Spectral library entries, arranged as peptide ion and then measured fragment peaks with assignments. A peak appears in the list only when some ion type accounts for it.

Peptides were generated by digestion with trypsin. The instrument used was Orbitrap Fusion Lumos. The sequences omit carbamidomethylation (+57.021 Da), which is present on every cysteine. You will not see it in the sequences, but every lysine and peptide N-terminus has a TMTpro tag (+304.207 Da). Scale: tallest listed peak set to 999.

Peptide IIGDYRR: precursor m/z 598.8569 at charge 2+
• 175.1187: 999 <y1>
• 305.2137: 103 <whole tag>
• 313.2108: 19 <y2-H2O>
• 320.1725: 71 <int YR>
• 331.2196: 36 <y2>
• 390.3029: 165 <a1>
• 418.2985: 388 <b1>
• 476.2725: 92 <y3-H2O>
• 477.2558: 220 <y3-NH3>
• 494.2823: 563 <y3>
• 511.8007: 277 <b6 2+>
• 531.3815: 157 <b2>
• 589.8513: 908 <parent-H2O 2+>
• 590.3440: 765 <parent-NH3 2+>
• 666.3294: 44 <y5>
• 703.4306: 874 <b4>
• 761.4053: 35 <y6-H2O>
• 762.3917: 36 <y6-NH3>
• 779.4164: 51 <y6>
• 994.6040: 126 <a6>
• 1022.5910: 434 <b6>
Match confidence: 85%